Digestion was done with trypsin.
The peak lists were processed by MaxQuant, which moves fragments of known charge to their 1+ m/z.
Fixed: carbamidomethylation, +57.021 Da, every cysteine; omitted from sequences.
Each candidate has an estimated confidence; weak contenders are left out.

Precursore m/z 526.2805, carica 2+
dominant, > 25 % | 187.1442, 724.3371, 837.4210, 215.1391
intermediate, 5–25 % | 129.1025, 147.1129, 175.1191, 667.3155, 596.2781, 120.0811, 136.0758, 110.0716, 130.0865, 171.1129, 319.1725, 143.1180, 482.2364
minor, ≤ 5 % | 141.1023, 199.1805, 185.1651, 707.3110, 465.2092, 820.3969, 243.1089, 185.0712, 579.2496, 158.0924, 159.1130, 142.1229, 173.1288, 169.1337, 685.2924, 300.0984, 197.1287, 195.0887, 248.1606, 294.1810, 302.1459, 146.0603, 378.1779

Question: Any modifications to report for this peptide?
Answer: No modifications to list.

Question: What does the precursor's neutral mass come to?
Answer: With 1.00728 as the proton mass, (m/z − 1.00728) × 2 = 1050.546 Da.

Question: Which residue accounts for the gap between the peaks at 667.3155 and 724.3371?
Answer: Taking the difference yields 57.0216, in agreement with glycine (G), residue mass 57.0215.

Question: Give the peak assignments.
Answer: Y immonium (136.08), int IG-CO (143.12), y1-NH3 (158.09), int IG (171.11), y1 (175.12), a2 (187.14), b2-H2O (197.13), b2 (215.14), int GAN (243.11), y3-NH3 (302.15), y3 (319.17), y4-NH3 (465.21), y4 (482.24), y5-NH3 (579.25), y5 (596.28), y6 (667.32), y7-NH3 (707.31), y7 (724.34), y8-NH3 (820.40), y8 (837.42)

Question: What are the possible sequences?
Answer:
1) TLIGANYGSR, 0.99

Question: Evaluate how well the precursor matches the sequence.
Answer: A theoretical m/z of 526.2802 puts the error at +0.6 ppm.

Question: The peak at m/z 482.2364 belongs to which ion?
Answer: m/z 482.2364 = y4; the last 4 residues (YGSR), charge 1+.

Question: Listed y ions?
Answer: y1, y3, y4, y5, y6, y7 and y8.

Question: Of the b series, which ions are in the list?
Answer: b2.